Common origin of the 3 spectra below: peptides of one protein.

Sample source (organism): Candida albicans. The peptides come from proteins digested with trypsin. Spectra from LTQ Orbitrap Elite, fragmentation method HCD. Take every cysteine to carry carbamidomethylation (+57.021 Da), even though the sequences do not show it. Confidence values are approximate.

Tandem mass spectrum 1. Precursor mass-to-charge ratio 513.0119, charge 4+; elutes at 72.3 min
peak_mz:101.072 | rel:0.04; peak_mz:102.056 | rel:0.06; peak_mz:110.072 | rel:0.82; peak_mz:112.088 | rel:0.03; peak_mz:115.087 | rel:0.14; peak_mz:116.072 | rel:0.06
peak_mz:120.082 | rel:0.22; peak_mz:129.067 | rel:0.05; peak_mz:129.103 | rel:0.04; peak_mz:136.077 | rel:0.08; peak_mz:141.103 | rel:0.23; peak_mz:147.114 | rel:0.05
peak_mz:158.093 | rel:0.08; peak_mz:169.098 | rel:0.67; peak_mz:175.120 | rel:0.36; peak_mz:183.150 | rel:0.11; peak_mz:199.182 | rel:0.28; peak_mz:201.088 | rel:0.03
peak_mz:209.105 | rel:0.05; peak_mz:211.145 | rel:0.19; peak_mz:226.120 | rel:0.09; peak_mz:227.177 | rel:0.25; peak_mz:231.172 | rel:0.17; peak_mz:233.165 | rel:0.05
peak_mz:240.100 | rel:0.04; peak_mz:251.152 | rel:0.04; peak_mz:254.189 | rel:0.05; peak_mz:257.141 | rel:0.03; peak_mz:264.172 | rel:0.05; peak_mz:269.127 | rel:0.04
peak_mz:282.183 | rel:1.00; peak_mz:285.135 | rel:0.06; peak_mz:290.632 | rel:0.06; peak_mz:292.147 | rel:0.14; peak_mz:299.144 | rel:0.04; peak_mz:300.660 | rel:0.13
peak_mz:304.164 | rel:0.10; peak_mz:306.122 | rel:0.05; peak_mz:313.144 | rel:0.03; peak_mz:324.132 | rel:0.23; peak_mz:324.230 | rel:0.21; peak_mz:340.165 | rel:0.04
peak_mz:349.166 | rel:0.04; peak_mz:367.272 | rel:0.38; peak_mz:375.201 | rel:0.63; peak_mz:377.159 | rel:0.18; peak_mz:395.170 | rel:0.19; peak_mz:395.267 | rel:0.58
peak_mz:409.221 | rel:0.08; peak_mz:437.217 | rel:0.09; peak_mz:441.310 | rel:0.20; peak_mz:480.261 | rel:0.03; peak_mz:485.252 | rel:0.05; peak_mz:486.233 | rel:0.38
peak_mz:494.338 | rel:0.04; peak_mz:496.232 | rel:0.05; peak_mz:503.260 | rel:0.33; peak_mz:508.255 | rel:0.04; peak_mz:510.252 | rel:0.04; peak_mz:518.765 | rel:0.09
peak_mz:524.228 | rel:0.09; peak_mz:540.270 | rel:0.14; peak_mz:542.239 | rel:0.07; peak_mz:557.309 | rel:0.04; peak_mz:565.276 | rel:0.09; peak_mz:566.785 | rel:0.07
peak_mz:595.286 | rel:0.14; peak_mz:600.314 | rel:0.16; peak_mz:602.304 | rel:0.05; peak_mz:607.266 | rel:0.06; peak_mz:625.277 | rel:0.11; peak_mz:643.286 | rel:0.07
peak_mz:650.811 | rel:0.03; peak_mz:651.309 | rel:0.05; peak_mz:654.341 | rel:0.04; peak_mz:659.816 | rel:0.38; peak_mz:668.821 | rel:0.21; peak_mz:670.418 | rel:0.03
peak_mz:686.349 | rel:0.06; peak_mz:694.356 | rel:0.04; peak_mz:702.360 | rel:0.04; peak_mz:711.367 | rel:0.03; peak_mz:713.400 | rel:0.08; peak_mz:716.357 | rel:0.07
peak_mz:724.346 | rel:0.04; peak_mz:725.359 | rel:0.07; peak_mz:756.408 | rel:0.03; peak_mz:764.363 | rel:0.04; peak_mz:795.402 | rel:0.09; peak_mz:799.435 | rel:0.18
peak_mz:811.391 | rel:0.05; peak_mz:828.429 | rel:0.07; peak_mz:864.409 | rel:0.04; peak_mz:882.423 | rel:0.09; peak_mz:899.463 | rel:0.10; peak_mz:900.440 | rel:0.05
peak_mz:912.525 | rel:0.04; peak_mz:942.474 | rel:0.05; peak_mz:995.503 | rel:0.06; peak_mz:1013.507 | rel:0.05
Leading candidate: EQHFTVSAIHADLPQAER
Confidence: 99%
Fragment assignments: 110.072 imm H | 375.201 y(3) | 486.233 y(4)-NH3 | 659.816 b(12)-H2O++ | 175.120 y(1) | 503.260 y(4) | 324.132 HAD internal | 120.082 imm F | 668.821 b(12)++ | 211.145 LP internal | 395.170 b(3) | 377.159 b(3)-H2O | 600.314 y(5) | 292.147 y(5)-NH3++ | 300.660 y(5)++ | 625.277 b(5)-H2O | 183.150 LP-CO internal | 304.164 y(2) | 899.463 y(8) | 437.217 IHAD internal | 518.765 y(9)++ | 226.120 PQ internal | 524.228 b(4)-H2O | 882.423 b(8)-H2O | 409.221 SAIH internal | 713.400 y(6) | 158.093 y(1)-NH3 | 828.429 y(7) | 542.239 b(4) | 643.286 b(5) | 566.785 b(10)-H2O++ | 725.359 b(13)++ | 716.357 b(13)-H2O++ | 102.056 a(1) | 285.135 HF internal | 995.503 b(9)-H2O | 209.105 HA internal | 485.252 y(4)-H2O | 602.304 b(11)-H2O++ | 1013.507 b(9) | 654.341 y(12)++ | 510.252 y(9)-NH3++ | 724.346 b(6)-H2O | 240.100 b(2)-H2O | 101.072 imm Q | 251.152 IH internal | 257.141 HF-CO internal | 112.088 imm R-NH3 | 201.088 AE internal | 313.144 b(5)-H2O++

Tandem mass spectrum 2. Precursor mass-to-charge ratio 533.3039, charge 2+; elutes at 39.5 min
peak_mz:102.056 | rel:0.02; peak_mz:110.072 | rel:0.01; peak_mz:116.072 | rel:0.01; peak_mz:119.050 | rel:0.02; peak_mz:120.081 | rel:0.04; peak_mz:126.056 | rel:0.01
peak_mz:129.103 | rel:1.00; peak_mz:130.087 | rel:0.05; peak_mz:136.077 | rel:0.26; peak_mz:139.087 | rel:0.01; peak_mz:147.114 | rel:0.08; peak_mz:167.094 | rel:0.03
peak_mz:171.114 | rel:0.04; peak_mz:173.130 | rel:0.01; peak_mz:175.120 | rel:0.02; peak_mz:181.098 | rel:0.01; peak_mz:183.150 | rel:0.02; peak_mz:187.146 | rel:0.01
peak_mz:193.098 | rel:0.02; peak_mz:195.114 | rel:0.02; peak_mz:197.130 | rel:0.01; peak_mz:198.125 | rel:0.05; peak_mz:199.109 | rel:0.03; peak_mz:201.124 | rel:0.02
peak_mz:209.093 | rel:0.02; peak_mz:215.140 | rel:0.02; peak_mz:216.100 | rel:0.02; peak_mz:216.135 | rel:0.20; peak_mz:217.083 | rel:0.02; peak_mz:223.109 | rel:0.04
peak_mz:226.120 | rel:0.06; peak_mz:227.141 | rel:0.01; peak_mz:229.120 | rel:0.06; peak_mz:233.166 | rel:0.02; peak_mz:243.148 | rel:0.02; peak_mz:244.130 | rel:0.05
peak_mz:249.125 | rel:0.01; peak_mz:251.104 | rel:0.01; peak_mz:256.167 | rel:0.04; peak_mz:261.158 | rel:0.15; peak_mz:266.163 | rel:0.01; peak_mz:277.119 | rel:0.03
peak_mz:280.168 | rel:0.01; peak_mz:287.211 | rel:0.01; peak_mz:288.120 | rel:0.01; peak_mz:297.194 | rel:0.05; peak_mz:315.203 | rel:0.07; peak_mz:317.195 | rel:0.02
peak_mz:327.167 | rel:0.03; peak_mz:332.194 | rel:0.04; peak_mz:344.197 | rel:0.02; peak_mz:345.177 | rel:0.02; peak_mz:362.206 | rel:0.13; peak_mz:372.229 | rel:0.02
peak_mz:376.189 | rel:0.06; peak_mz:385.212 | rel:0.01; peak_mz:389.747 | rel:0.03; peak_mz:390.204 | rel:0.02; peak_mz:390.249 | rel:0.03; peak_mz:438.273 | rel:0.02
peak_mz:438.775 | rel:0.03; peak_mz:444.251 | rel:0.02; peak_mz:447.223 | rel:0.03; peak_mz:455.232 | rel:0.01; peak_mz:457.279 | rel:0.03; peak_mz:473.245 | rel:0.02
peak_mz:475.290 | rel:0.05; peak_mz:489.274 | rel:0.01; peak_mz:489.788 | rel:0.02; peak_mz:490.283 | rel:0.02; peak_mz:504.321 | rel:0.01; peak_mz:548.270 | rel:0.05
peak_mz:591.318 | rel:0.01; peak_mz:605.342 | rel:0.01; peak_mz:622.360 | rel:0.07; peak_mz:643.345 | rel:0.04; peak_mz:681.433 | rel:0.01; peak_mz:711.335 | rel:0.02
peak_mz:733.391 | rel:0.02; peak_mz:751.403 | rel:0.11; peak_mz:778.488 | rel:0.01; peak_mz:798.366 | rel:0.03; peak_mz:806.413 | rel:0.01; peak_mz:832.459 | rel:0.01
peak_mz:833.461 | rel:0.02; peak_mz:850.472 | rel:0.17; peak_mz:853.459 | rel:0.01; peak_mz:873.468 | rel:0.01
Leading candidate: SKVEFLTNK
Confidence: 99%
Fragment assignments: 129.103 y(1)-H2O | 216.135 b(2) | 850.472 y(7) | 261.158 y(2) | 362.206 y(3) | 751.403 y(6) | 147.114 y(1) | 315.203 b(3) | 622.360 y(5) | 376.189 VEF internal | 297.194 b(3)-H2O | 198.125 b(2)-H2O | 130.087 y(1)-NH3 | 244.130 y(2)-NH3 | 475.290 y(4) | 120.081 imm F | 457.279 y(4)-H2O | 199.109 b(2)-NH3 | 102.056 imm E | 345.177 y(3)-NH3 | 489.788 y(8)++ | 444.251 b(4) | 733.391 y(6)-H2O | 243.148 y(2)-H2O | 344.197 y(3)-H2O | 390.204 EFL internal | 489.274 VEFL internal | 591.318 b(5) | 287.211 a(3) | 832.459 y(7)-H2O

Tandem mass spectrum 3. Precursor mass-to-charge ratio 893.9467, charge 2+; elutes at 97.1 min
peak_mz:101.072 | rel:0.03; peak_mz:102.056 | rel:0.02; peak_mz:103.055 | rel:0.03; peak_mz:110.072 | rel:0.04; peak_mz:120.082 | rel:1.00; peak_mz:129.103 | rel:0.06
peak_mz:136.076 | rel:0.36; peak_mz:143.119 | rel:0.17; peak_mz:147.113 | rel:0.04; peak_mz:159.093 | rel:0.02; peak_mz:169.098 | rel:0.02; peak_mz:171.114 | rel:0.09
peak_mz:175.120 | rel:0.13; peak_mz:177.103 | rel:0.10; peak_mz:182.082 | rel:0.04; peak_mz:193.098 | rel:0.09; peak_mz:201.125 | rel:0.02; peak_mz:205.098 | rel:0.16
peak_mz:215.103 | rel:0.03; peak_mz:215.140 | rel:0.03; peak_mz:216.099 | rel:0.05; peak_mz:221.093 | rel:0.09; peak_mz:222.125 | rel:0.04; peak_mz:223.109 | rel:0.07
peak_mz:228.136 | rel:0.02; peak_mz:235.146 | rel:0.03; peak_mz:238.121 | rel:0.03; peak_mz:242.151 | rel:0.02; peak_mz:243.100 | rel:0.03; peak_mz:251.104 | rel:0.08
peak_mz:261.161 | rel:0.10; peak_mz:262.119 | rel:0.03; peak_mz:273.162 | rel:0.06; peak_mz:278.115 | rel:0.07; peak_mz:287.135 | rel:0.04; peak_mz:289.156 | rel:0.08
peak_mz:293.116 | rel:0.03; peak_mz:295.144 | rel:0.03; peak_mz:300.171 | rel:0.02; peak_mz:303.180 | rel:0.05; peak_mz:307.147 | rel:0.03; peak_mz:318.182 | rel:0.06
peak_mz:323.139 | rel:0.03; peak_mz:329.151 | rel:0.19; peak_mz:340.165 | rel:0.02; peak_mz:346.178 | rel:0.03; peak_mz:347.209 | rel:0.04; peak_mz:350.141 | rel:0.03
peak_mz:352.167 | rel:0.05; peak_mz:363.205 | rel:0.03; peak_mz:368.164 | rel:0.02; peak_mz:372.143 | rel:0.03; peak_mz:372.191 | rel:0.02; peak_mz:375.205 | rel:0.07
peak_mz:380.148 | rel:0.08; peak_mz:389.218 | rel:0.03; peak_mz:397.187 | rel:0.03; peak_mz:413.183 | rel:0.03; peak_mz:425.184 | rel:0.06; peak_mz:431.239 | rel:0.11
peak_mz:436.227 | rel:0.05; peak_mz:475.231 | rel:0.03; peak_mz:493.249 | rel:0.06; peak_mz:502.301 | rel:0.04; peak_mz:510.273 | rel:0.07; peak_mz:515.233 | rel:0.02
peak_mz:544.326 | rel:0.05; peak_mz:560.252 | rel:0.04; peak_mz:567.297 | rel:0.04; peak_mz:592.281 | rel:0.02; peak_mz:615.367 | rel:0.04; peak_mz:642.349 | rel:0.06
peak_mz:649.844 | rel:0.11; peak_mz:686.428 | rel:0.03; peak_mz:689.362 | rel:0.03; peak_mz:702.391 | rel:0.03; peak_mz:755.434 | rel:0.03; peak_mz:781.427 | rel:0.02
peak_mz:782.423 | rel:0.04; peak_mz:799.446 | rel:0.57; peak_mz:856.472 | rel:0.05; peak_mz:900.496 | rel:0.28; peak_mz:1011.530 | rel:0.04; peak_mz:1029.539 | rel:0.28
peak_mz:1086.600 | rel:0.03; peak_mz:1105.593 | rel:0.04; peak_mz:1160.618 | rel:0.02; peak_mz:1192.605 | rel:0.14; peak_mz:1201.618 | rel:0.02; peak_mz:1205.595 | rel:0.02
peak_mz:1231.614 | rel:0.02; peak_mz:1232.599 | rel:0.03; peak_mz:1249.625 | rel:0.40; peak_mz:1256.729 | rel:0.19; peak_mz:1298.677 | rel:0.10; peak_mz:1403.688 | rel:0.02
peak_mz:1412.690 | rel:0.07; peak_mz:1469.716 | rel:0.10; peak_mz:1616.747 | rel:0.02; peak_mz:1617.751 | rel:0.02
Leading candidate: GIFGYGYETPSAIQQR
Confidence: 99%
Fragment assignments: 120.082 imm F | 799.446 y(7) | 1249.625 y(11) | 136.076 imm Y | 1029.539 y(9) | 900.496 y(8) | 143.119 a(2) | 205.098 FG internal | 1192.605 y(10) | 175.120 y(1) | 431.239 y(3) | 177.103 FG-CO internal | 261.161 IF internal | 1469.716 y(13) | 221.093 GY internal | 193.098 GY-CO internal | 171.114 b(2) | 1412.690 y(12) | 278.115 GYG internal | 375.205 b(4) | 318.182 b(3) | 425.184 FGYG internal | 303.180 y(2) | 544.326 y(4) | 782.423 y(7)-NH3 | 615.367 y(5) | 347.209 a(4) | 1011.530 y(9)-H2O | 702.391 y(6) | 1232.599 y(11)-NH3 | 101.072 imm Q | 293.116 YE internal | 368.164 FGY internal | 102.056 imm E | 242.151 IQ internal | 300.171 b(3)-H2O | 1231.614 y(11)-H2O

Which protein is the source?
ATP-dependent RNA helicase eIF4A (TIF1, P87206).

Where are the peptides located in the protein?
GIFGYGYETPSAIQQR (37-52), SKVEFLTNK (273-281), EQHFTVSAIHADLPQAER (284-301).

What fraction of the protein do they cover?
Coverage 11% (43/397 residues).